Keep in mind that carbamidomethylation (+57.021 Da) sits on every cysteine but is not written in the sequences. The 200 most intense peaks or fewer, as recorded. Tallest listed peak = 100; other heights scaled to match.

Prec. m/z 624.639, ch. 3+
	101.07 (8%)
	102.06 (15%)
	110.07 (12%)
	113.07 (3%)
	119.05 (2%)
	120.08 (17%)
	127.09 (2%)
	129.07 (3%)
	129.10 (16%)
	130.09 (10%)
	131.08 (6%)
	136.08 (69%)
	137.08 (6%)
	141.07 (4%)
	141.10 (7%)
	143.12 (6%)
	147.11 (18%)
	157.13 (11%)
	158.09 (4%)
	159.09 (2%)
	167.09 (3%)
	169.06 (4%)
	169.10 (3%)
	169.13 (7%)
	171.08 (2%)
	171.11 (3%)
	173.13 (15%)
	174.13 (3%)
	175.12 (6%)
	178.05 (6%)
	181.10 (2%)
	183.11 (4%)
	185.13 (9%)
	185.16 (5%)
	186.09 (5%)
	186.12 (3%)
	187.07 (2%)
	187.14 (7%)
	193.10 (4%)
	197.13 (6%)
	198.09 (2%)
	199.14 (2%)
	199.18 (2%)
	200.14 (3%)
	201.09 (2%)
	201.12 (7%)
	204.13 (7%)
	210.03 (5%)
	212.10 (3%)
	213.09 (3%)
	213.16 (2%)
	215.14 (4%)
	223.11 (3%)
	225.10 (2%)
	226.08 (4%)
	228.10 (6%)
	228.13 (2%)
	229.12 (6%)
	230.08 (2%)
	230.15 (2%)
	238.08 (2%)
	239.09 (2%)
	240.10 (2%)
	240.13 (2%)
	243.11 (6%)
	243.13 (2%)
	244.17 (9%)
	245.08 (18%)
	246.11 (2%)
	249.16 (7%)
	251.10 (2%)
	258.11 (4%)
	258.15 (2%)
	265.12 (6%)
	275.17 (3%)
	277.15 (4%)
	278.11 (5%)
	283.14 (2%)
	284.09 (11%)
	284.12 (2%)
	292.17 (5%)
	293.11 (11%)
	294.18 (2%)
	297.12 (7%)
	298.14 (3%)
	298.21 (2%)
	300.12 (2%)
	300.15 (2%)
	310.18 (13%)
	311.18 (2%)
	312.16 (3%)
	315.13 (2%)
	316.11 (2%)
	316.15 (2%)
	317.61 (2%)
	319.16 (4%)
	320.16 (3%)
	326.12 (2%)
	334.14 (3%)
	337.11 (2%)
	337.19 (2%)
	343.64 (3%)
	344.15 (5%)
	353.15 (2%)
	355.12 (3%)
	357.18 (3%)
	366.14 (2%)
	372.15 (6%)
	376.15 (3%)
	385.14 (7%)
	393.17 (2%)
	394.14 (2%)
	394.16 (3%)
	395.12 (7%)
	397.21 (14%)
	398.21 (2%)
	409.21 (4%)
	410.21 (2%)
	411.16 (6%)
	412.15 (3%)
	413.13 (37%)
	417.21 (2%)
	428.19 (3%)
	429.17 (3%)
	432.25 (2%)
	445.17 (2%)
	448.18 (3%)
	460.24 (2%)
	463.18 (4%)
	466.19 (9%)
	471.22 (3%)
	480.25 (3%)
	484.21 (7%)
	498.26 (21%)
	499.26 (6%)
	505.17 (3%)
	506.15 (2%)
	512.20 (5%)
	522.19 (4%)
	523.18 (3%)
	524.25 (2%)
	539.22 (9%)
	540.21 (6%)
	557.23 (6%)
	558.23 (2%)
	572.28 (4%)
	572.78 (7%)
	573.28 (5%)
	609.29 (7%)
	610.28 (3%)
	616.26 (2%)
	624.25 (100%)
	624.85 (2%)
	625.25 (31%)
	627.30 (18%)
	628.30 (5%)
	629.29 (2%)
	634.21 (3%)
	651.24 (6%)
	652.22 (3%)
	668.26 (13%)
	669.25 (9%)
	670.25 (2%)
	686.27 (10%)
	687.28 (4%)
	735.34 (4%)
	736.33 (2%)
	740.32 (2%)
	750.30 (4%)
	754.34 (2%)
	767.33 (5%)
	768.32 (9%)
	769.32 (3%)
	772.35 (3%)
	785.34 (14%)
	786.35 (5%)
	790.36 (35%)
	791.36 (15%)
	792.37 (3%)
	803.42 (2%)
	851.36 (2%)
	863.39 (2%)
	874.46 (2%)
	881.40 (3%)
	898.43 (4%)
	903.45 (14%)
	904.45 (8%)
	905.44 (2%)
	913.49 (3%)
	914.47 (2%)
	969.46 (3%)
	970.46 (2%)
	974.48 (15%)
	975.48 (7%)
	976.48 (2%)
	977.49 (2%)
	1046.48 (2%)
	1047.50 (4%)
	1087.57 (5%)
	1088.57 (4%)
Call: EGQNQEVLALYETSYK, very strong
Formula: C82H126N20O30 | Backbone bonds with an ion: 13 of 15 | Stretches of unproven order: E1-G2, N4-Q5
What each peak is: imm(Y) 136.08 | y6 790.36 | y4 498.26 | y5 627.30 | y1 147.11 | y1-H2O 129.10 | y8 974.48 | y6 13C 791.36 | a1 102.06 | y7 903.45 | y3 397.21 | b7 785.34 | b6-H2O 668.26 | y2 310.18 | internal LA-CO 157.13 | internal YE 293.11 | b6 686.27 | y1-NH3 130.09 | b5-H2O 539.22 | b6-NH3 669.25 | internal LA 185.13 | b7-NH3 768.32 | y7 13C 904.45 | imm(Q) 101.07 | internal LY-CO 249.16 | b3-H2O 297.12 | y5-H2O 609.29 | y8 13C 975.48 | internal EV-CO 201.12 | y4 13C 499.26 | imm(Y) 13C 137.08 | internal EV 229.12 | internal NQE 372.15 | internal QN 243.11 | b5 557.23 | b4-H2O 411.16 | internal YE-CO 265.12 | b5-NH3 540.21 | b7-H2O 767.33 | internal GQ 186.09 | y9 1087.57 | y5 13C 628.30 | internal VL-CO 185.16 | y2-H2O 292.17 | b7 13C 786.35 | y9 13C 1088.57 | internal LY 277.15 | internal GQ-CO 158.09 | b2-H2O 169.06 | b6 13C 687.28 | b8 898.43 | internal QE 258.11 | b9 969.46 | internal YET-H2O 376.15 | internal NQEV 471.22 | internal GQNQ 428.19 | y6 13C2 792.37 | b8-NH3 881.40 | y4-H2O 480.25 | internal QEV 357.18 | internal YET 394.16 | y6-H2O 772.35 | b7-NH3 13C 769.32 | internal SY-CO 223.11 | b4-NH3 412.15 | y8 13C3 977.49 | b3 315.13 | b6-NH3 13C 670.25 | b2 187.07 | y8 13C2 976.48 | internal LAL 298.21 | internal VL 213.16 | b9 13C 970.46 | internal QE-H2O 240.10 | internal SY 251.10

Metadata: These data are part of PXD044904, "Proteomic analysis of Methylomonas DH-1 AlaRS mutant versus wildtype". Taxon: Methylomonas sp. Conditions of this sample: strain: DH-1; material: cells; medium: nitrate mineral salts medium with 20% methane. Digestion was done with trypsin. Fragmentation was carried out by HCD, with Q Exactive Plus as the instrument.